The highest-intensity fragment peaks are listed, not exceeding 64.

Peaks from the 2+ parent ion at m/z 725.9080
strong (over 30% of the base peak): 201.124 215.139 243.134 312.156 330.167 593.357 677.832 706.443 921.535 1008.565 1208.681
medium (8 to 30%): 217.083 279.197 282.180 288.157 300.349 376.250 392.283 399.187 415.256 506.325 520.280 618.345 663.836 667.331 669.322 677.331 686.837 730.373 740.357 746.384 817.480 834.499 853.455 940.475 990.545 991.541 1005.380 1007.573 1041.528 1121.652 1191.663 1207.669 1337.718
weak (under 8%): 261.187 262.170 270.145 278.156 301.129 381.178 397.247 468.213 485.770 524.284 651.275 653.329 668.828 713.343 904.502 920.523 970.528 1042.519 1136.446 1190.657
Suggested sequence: IESLSSQLSNLQK(+4.03) (prob. 99%)
Molecular formula: C61H103[2H]4N17O23 | Theoretical neutral mass: 1449.7977 Da | Bond coverage: 11 of 12 | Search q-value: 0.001 | Organism: Homo sapiens | Observed mass: 1449.801 Da | Order not fixed by the main ion series: Q12-K13
Annotation:
201.124  internal-SL
215.139  a2
217.083  internal-ES
243.134  b2
261.187  y2-H2O
262.170  y2-NH3
270.145  internal-SLS-H2O
279.197  y2
288.157  internal-SLS
312.156  b3-H2O
330.167  b3
392.283  y3
506.325  y4
593.357  y5
706.443  y6
817.480  y7-NH3
834.499  y7
904.502  y8-NH3
921.535  y8
990.545  y9-H2O
991.541  y9-NH3
1008.565  y9
1041.528  b10-H2O
1121.652  y10
1191.663  y11-NH3
1208.681  y11
1337.718  y12

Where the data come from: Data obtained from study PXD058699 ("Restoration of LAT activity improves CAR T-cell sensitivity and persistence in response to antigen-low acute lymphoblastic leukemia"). Source species: Homo sapiens. Sample details: strain: Jurkat (CD22BBz CAR clone) co-incubated with NALM6; material: cells; time: 15 min co-incubation; extract: phosphopeptides (TiO2 and Fe-NTA enrichment); fraction: high pH fraction 6. Digest: trypsin. Fragmentation: HCD; instrument: Q Exactive HF-X.